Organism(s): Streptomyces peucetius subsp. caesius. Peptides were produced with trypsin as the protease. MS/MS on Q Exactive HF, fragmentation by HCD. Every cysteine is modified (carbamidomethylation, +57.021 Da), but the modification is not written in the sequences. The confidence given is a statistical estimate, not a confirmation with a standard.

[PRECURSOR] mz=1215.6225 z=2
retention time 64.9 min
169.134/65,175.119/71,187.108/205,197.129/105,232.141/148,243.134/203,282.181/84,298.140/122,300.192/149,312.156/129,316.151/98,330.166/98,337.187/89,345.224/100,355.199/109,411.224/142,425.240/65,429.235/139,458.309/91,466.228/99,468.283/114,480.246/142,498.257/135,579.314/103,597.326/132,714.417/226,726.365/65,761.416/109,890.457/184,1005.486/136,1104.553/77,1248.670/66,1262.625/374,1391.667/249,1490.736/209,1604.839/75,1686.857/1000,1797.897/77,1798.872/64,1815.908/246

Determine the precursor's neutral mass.
2429.230 Da, found by subtracting 1.00728 from the m/z and multiplying the difference by 2.

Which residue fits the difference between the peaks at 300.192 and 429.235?
The residue matching the gap of 129.043 is glutamate (E), residue mass 129.043.

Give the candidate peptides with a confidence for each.
SVLESVEPVVEGTVDESSEIIGR (99%)

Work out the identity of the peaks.
1686.857 is y16; 1262.625 is y12; 1391.667 is y13; 1815.908 is y17; 1490.736 is y14; 187.108 is b2; 243.134 is internal LE; 890.457 is y8; 300.192 is b3; 232.141 is y2; 411.224 is b4-H2O; 429.235 is b4; 1005.486 is y9; 498.257 is b5-H2O; 597.326 is b6-H2O; 312.156 is internal LES-H2O; 298.140 is internal ESV-H2O; 761.416 is y7; 197.129 is internal PV; 345.224 is y3; 316.151 is internal ESV; 330.166 is internal LES; 458.309 is y4; 282.181 is b3-H2O; 1104.553 is y10; 1797.897 is y17-H2O; 175.119 is y1; 169.134 is internal PV-CO; 726.365 is b7-H2O; 425.240 is internal VEPV; 1798.872 is y17-NH3

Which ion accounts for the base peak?
Peak at m/z 1686.857, assigned y16: the last 16 residues (PVVEGTVDESSEIIGR), charge 1+.

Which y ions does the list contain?
y1, y2, y3, y4, y7, y8, y9, y10, y12, y13, y14, y16 and y17.